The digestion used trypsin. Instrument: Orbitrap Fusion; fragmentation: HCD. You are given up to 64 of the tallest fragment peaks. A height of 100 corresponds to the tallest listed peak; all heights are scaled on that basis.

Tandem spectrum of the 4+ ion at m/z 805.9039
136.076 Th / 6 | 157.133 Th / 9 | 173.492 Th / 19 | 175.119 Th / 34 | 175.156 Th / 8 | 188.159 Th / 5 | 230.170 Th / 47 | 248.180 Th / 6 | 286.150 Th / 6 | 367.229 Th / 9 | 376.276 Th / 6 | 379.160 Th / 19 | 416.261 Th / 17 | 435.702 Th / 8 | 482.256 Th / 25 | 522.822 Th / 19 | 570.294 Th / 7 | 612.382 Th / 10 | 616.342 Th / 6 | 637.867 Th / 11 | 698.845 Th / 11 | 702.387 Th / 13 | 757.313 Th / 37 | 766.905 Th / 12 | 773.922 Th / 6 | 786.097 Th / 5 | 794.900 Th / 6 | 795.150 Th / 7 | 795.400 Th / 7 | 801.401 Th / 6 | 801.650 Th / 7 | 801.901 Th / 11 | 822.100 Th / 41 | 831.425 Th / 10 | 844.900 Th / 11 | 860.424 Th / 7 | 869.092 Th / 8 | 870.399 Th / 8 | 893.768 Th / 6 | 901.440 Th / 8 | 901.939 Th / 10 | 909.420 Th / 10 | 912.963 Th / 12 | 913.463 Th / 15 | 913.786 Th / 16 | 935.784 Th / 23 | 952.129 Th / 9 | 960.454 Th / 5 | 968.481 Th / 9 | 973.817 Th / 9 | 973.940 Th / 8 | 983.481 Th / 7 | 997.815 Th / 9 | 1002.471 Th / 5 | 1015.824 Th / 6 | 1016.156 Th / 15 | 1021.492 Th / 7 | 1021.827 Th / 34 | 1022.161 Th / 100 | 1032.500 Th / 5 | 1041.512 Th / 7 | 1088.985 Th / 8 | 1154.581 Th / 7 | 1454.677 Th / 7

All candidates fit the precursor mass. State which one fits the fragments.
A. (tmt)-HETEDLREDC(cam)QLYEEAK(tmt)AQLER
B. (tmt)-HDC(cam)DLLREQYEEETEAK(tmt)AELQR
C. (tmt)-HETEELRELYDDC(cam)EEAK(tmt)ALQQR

B

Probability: 0.99
Labelled peaks: 230.170: cleaved tag, 822.100: y18^3, 757.313: b4, 175.119: y1, 482.256: b2, 935.784: b19^3, 379.160: b4^2, 522.822: y7^2, 416.261: y3, 913.786: y20^3, 913.463: y13^2 13C, 1016.156: b21^3, 702.387: y10^2, 766.905: y11^2, 912.963: y13^2, 698.845: b9^2, 637.867: y9^2, 844.900: b11^2, 801.901: parent-NH3^4 13C, 909.420: b12^2, 831.425: y12^2, 952.129: y21^3, 367.229: b1, 968.481: y14-NH3^2, 973.940: b13^2, 1088.985: b15^2, 435.702: b5^2, 869.092: b17^3, 870.399: b5, 801.650: parent-NH3^4, 983.481: b6, 1041.512: y15^2, 570.294: b7^2, 801.401: parent-H2O^4, 136.076: immonium Y, 286.150: y2-NH3, 616.342: y5, 1032.500: y15-H2O^2